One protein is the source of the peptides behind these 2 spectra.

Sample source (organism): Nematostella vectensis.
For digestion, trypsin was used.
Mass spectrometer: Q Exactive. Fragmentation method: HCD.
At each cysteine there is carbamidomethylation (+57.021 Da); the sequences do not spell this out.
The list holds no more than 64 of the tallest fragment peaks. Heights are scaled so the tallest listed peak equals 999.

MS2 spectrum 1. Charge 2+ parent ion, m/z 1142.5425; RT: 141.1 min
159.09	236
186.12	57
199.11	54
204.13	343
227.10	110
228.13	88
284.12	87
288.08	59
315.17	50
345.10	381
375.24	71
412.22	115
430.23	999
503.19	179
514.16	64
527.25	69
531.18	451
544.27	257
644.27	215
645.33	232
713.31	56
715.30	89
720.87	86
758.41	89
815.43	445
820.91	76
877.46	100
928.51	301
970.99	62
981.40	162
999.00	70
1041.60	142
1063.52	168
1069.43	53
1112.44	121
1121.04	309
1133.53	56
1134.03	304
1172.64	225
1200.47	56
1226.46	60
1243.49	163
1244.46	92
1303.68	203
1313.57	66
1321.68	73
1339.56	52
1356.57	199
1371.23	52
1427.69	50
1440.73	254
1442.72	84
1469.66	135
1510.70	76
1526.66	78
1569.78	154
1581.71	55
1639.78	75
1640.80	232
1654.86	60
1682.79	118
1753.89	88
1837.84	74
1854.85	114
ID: (+43.01)-DEGWLAEHMMILGLTNPEGK - 85%
Fragment matches: 159.09 [Imm-W], 186.12 [y2-H2O], 199.11 [int. PE-CO], 204.13 [y2], 227.10 [int. PE], 284.12 [int. PEG], 288.08 [b2], 315.17 [y3-H2O], 345.10 [b3], 412.22 [y4-H2O], 430.23 [y4], 503.19 [a4], 527.25 [y5-NH3], 531.18 [b4], 544.27 [y5], 644.27 [b5], 645.33 [y6], 715.30 [b6], 720.87 [y13 2+], 758.41 [y7], 815.43 [y8], 820.91 [y15 2+], 877.46 [y16 2+], 928.51 [y9], 981.40 [b8], 999.00 [y18 2+], 1041.60 [y10], 1063.52 [y19 2+], 1112.44 [b9], 1133.53 [p-H2O 2+], 1134.03 [p-NH3 2+], 1172.64 [y11], 1243.49 [b10], 1303.68 [y12], 1356.57 [b11], 1440.73 [y13], 1469.66 [b12], 1526.66 [b13], 1569.78 [y14], 1640.80 [y15], 1753.89 [y16], 1837.84 [b16-NH3], 1854.85 [b16]

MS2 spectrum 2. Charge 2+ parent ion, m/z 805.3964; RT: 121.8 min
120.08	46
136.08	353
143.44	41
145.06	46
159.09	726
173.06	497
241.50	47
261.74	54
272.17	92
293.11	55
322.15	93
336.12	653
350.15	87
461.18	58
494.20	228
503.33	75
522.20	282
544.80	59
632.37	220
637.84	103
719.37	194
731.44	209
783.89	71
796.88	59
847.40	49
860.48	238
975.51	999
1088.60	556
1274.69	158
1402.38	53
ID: (+43.01)-EYWLDEVESLRK - 90%
Fragment matches: 136.08 [Imm-Y], 145.06 [a1], 159.09 [Imm-W], 173.06 [b1], 322.15 [int. YW-CO], 336.12 [b2], 350.15 [int. YW], 494.20 [a3], 503.33 [y4], 522.20 [b3], 544.80 [y9 2+], 632.37 [y5], 637.84 [y10 2+], 719.37 [y11 2+], 731.44 [y6], 796.88 [p-NH3 2+], 860.48 [y7], 975.51 [y8], 1088.60 [y9], 1274.69 [y10]

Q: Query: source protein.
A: phosphoenolpyruvate carboxykinase (GTP) (NEMVEDRAFT_v1g166171, A7S417).

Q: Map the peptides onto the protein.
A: DEGWLAEHMMILGLTNPEGK (253-272), EYWLDEVESLRK (587-598).

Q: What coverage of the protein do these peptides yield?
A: 32 of its 627 residues (5%).